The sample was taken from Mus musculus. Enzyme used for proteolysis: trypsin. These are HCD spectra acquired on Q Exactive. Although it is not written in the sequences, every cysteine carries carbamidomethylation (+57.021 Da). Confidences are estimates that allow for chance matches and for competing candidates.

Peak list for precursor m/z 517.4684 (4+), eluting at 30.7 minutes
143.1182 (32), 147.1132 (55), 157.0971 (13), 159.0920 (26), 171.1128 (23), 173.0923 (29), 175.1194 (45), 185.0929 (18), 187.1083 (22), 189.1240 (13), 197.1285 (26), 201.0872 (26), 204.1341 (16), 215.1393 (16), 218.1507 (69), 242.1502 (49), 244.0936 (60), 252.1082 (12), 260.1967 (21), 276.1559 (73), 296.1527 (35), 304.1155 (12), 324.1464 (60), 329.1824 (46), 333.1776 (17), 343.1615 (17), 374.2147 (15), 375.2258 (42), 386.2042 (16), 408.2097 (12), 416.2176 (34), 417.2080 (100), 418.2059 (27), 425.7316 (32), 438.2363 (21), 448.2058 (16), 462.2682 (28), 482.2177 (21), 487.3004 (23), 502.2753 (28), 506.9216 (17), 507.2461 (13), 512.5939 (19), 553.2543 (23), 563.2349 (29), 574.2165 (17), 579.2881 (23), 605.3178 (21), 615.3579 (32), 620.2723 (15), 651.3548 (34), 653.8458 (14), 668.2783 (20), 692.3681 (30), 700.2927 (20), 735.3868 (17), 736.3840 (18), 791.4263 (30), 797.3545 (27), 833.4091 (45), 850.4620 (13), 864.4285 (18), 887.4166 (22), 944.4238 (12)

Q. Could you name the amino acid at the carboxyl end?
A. K (lysine).

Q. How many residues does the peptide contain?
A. It contains 18 residues.

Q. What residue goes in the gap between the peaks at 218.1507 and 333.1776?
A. Observed 115.0269, residue mass 115.0269, matched to aspartate (D).

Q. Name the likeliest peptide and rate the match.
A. HWTGADCGTHFPHN[+0.9840]DDAK
Est. probability: 0.99
Competing matches: none in contention

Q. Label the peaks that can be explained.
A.
y(1): 147.1132
y(2): 218.1507
y(3): 333.1776
y(4): 448.2058
y(5): 563.2349
y(6): 700.2927
y(7): 797.3545
y(8): 944.4238
y(11)²⁺: 620.2723
b(2): 324.1464
b(4): 482.2177
b(5): 553.2543
b(6): 668.2783
a(2): 296.1527
GAD internal: 244.0936
imm W: 159.0920

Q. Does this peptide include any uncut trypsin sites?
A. No, none.

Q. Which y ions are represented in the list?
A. y1, y2, y3, y4, y5, y6, y7, y8 and y11.